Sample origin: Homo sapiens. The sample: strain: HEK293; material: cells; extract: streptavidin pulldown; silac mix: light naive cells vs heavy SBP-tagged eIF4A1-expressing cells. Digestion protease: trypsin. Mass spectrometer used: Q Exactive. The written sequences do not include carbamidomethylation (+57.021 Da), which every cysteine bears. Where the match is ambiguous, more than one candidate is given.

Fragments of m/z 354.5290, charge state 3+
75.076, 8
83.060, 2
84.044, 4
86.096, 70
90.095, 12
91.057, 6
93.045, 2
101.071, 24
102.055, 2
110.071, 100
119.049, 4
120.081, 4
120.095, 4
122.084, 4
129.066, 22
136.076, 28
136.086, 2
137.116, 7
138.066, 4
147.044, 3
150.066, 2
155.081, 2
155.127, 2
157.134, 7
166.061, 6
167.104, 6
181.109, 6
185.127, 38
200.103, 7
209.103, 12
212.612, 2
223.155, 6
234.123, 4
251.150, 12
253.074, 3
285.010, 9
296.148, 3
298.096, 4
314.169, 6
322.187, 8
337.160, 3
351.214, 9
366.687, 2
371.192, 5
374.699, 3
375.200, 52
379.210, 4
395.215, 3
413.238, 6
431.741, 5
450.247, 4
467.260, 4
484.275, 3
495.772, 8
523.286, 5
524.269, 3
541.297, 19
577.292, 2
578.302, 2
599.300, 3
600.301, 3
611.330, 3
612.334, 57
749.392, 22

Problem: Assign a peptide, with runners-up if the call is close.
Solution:
- AGALHAQVER[Label:13C(6)15N(4)]	99%

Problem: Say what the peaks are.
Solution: 84.04 is E-H2O immonium, 86.10 is L/I immonium, 101.07 is a2, 102.06 is E immonium, 110.07 is H immonium, 129.07 is b2, 181.11 is HA-CO internal, 185.13 is y1, 200.10 is b3, 209.10 is HA internal, 223.16 is LH-CO internal, 251.15 is LH internal, 314.17 is y2, 322.19 is ALH internal, 337.16 is HAQ internal, 366.69 is y6-NH3++, 375.20 is y6++, 379.21 is GALH internal, 413.24 is y3, 431.74 is y7++, 450.25 is b5, 467.26 is y8++, 495.77 is y9++, 523.29 is y4-H2O, 524.27 is y4-NH3, 541.30 is y4, 612.33 is y5, 749.39 is y6

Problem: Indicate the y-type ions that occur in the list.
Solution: y1, y2, y3, y4, y5, y6, y7, y8 and y9.

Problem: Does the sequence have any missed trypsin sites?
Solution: None present.

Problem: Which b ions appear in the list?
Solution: b2, b3 and b5.

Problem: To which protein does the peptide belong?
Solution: Myb-binding protein 1A (MYBBP1A, Q9BQG0), residues 897 to 906.